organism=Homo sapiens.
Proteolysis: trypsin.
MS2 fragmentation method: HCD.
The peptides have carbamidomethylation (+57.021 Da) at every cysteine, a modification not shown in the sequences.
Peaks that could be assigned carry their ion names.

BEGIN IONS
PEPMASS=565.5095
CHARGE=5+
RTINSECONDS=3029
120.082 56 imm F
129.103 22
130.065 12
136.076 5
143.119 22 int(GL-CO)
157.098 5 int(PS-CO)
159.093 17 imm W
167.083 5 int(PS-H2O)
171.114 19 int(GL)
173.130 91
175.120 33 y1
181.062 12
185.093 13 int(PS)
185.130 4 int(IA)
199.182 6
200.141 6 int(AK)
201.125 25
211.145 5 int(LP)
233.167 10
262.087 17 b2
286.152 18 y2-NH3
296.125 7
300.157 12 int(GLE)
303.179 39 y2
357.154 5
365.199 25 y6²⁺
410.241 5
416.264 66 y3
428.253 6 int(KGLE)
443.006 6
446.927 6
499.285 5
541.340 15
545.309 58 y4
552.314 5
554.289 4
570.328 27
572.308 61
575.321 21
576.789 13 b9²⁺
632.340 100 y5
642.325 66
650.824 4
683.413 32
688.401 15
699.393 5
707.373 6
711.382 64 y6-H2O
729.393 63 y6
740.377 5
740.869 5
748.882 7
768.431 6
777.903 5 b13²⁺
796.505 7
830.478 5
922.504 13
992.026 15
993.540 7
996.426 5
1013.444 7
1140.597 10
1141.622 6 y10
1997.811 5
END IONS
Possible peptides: {"NM(ox)KFRSSWVFIAAKGLELPSEIQR": "90%"}
PTMs: oxidation on M2
Elemental formula: C128H203N35O35S
Calculated mass: 2822.4902 Da
Precursor error: +7.4 ppm
Share of listed intensity explained: 54%
Backbone bonds with an ion: 10 of 23
Source protein: Protein FAM3B (FAM3B, P58499)
Organism: Homo sapiens
Precursor neutral mass: 2822.511 Da